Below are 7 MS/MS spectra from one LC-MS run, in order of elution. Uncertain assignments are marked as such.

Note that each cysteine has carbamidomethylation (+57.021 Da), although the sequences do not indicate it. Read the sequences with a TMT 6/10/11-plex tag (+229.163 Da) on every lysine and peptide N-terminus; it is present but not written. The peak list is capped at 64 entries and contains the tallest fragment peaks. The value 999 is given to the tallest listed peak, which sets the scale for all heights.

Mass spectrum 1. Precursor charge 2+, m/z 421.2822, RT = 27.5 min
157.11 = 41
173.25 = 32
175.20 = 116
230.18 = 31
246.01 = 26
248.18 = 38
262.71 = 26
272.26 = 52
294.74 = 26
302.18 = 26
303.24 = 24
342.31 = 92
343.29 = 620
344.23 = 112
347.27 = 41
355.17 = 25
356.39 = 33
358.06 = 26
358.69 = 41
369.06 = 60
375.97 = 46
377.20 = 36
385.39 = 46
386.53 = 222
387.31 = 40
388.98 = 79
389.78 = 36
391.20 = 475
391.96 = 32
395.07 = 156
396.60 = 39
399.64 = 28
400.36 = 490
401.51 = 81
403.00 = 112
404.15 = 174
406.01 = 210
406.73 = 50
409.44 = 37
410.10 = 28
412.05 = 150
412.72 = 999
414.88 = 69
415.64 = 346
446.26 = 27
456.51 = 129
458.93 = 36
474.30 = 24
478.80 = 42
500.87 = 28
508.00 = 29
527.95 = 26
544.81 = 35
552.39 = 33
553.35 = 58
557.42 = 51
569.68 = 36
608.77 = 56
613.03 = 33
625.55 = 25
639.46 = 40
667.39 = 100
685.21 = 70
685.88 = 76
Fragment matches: -
Ranking: none found

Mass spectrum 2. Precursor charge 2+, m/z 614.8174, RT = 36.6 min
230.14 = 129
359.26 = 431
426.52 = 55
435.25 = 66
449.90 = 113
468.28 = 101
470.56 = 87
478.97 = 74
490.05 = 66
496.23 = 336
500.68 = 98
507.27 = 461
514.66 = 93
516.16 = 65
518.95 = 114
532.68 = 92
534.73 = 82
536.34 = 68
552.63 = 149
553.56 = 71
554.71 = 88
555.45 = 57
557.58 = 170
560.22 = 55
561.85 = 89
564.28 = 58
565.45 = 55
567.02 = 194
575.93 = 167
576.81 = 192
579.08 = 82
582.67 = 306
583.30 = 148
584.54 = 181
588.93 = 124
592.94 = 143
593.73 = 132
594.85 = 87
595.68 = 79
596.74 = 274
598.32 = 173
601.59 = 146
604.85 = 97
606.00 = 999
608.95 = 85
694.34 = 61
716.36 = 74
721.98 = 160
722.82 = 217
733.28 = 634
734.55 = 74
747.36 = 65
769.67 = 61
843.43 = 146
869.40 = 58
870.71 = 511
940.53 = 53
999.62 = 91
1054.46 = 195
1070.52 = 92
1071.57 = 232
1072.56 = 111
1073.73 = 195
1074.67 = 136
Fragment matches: 359.26 b(1), 468.28 a(2), 490.05 y(4)-NH3, 496.23 b(2), 507.27 y(4), 606.00 p-H2O++, 694.34 a(4), 716.36 y(6)-NH3, 733.28 y(6), 869.40 b(5), 870.71 y(7), 940.53 b(6), 1054.46 b(7)
Ranking:
1. EHPEFANR (prob. 90%)

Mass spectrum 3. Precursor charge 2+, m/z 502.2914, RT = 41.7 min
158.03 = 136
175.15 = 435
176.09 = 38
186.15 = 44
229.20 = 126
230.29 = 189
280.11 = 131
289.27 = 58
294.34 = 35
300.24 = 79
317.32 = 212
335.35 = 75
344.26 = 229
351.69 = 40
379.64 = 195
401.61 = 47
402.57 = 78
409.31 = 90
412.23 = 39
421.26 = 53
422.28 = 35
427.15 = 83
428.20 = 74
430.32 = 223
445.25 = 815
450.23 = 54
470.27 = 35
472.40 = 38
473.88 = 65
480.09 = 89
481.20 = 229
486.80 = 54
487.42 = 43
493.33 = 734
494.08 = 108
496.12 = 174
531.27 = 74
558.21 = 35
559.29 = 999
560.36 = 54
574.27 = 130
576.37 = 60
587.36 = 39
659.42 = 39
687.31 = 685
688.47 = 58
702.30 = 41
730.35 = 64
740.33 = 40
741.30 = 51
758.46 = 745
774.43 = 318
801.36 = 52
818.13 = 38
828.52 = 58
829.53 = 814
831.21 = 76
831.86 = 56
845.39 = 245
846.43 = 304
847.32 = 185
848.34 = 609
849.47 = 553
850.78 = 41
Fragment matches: 158.03 y(1)-NH3, 175.15 y(1), 229.20 y(2)-NH3, 289.27 a(1), 300.24 y(3)-NH3, 317.32 b(1) or y(3), 344.26 y(6)++, 412.23 b(2)-H2O, 430.32 b(2), 445.25 y(4), 493.33 p-H2O++, 531.27 a(3), 559.29 b(3), 560.36 b(3) 13C, 574.27 y(5), 659.42 a(4), 687.31 y(6), 688.47 y(6) 13C, 758.46 b(5), 829.53 b(6)
Ranking:
1. SLEQAAR (prob. 95%)

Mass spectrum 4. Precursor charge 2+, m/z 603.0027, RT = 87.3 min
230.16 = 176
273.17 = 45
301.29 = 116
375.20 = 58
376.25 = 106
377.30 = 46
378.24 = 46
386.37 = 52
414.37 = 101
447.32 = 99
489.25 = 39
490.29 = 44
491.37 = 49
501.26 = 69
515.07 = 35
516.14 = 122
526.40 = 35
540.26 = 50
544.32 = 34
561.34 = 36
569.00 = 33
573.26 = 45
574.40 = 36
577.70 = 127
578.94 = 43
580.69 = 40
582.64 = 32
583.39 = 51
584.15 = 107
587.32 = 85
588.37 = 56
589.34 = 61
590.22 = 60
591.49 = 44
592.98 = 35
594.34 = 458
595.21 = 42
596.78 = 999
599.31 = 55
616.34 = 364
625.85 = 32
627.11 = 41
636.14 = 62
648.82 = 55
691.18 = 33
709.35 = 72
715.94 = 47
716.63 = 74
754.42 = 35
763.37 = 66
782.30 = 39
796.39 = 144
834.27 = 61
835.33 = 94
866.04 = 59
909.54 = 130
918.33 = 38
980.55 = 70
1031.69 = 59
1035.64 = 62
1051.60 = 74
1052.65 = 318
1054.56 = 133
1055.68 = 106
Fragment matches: -
Ranking: no reliable match

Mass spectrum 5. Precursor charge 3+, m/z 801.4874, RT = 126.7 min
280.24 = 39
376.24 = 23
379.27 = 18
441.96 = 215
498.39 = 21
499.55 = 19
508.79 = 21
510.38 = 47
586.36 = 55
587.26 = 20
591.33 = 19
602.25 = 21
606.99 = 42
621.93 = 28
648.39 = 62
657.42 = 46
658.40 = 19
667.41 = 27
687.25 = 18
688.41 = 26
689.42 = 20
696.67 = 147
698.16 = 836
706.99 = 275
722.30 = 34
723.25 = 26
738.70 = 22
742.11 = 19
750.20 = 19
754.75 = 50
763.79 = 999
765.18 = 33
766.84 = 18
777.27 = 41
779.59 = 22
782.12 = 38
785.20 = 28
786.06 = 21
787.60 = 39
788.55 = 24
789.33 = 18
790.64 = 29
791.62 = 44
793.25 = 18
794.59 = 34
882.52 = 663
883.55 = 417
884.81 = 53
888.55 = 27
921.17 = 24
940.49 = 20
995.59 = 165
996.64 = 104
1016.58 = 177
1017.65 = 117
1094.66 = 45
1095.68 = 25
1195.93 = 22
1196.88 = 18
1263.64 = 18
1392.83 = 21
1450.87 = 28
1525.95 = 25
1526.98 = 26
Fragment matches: -
Ranking: no peptide assigned

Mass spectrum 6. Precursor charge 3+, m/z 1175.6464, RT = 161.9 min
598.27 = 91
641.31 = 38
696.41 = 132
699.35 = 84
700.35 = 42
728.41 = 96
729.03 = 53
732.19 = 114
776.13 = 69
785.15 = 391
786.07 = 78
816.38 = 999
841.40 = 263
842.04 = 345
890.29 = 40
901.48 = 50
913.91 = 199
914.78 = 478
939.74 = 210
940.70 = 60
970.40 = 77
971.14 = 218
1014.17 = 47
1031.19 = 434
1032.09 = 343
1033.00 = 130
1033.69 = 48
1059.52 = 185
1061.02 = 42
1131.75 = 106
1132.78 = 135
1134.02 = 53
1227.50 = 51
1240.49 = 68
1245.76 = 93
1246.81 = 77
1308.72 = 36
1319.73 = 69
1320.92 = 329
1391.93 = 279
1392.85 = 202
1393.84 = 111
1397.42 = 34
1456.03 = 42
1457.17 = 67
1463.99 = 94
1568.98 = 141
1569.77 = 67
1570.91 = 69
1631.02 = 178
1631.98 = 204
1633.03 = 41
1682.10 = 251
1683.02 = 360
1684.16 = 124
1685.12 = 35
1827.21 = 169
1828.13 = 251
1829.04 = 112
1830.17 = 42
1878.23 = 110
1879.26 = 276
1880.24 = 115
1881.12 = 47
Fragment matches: -
Ranking: unidentified

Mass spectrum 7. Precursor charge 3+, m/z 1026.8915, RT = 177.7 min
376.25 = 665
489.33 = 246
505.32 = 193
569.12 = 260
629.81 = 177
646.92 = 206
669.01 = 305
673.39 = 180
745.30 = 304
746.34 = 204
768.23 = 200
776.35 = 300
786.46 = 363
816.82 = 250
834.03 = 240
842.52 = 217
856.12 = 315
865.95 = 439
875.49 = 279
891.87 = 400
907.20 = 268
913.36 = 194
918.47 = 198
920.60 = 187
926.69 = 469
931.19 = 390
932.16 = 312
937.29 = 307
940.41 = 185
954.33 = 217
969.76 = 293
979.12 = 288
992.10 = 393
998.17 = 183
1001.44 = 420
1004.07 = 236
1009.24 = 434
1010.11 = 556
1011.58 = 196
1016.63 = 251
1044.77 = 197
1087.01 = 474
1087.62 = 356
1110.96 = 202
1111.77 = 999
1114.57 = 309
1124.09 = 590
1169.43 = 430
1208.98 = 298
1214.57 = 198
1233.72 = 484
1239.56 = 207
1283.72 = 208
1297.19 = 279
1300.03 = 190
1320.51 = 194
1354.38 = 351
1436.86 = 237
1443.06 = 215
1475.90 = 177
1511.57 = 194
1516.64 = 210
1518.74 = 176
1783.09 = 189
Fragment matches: -
Ranking: unidentified

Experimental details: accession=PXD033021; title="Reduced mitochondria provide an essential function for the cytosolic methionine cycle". Sample species: Paratrimastix pyriformis. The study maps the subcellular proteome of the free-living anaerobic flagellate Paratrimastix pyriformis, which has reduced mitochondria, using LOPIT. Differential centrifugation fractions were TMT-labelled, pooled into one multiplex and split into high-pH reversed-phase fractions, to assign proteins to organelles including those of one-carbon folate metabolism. Experimental condition: material: cells; tmt channels: differential centrifugation subcellular fractions (LOPIT). Cleaved with trypsin. Spectra from Orbitrap Fusion, fragmentation method CID. Fragments were measured at unit resolution, so match them within 0.5 m/z.